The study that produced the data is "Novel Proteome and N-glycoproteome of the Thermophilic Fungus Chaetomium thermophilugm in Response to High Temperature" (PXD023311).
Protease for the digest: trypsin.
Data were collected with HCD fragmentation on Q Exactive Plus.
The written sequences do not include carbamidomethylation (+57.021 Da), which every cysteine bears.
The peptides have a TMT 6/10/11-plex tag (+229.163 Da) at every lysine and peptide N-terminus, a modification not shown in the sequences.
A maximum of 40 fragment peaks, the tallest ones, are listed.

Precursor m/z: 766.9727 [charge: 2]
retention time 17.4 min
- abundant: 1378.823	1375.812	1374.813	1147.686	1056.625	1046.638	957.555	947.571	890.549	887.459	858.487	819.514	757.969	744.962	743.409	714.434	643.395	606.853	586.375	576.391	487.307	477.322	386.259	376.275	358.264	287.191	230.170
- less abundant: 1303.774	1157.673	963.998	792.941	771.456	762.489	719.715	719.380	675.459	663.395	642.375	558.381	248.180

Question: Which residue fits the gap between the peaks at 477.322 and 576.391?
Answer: Gap of 99.069 observed, consistent with residue mass 99.068 for valine (V).

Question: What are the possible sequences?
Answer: GVTVGAGSVVTK
Confidence: very strong, 99%
Close rivals: -

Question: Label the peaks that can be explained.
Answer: cleaved tag (230.170), b1 (287.191), a2 (358.264), y1 (376.275), b2 (386.259), y2 (477.322), b3 (487.307), y3-H2O (558.381), y3 (576.391), b4 (586.375), b5 (643.395), y4 (675.459), b6 (714.434), precursor-H2O++ (757.969), y5 (762.489), b7 (771.456), y6 (819.514), b8 (858.487), y7 (890.549), y8 (947.571), b9 (957.555), y9 (1046.638), b10 (1056.625), y10 (1147.686), b11 (1157.673)

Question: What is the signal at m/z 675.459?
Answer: m/z 675.459 is identified as y4, representing the last 4 residues (VVTK), charge 1+.

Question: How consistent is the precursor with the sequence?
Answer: The m/z calculates to 766.9742, so the error is -2.0 ppm.

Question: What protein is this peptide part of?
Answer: Acetyltransferase-like protein (CTHT_0049340, G0SB91, Chaetomium thermophilum), residues 179 to 190.

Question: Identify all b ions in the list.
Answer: b1, b2, b3, b4, b5, b6, b7, b8, b9, b10 and b11.